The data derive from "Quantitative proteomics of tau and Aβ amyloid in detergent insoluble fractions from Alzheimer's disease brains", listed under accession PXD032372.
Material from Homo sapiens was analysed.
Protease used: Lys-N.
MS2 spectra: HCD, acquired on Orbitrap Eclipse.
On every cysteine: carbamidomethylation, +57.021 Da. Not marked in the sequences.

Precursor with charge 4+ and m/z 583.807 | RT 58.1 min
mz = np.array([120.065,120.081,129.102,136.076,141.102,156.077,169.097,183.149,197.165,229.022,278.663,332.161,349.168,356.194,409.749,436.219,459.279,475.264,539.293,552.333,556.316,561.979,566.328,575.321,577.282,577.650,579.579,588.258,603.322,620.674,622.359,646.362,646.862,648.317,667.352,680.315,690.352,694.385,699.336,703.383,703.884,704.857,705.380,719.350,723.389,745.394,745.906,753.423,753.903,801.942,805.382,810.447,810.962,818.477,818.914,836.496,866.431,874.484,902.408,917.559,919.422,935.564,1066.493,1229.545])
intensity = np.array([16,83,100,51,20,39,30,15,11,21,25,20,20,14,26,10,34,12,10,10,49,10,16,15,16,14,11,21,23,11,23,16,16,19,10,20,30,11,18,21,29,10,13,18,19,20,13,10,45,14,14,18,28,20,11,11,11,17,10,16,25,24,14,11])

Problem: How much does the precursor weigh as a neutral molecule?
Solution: Neutral mass: 2331.199 Da; formula: (m/z − 1.00728) × 4.

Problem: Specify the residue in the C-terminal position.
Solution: It is threonine (T).

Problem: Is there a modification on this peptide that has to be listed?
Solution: None to report.

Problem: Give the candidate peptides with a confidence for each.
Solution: KVHSAVITVPAYFNDSQRQAT
Estimated confidence: 0.99

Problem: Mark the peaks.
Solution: y1 120.065, F immonium 120.081, Y immonium 136.076, int. PAY 332.161, b8-H2O++ 409.749, b9-H2O++ 459.279, y4 475.264, b11++ 552.333, y5 603.322, b6 622.359, y6 690.352, y12++ 699.336, y7 805.382, b8-H2O 818.477, b8 836.496, y8-NH3 902.408, b9-H2O 917.559, y8 919.422, b9 935.564, y9 1066.493, y10 1229.545

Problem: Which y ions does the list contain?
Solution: y1, y4, y5, y6, y7, y8, y9, y10 and y12.

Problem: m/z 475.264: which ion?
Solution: Peak at m/z 475.264, assigned y4: the last 4 residues (RQAT), charge 1+.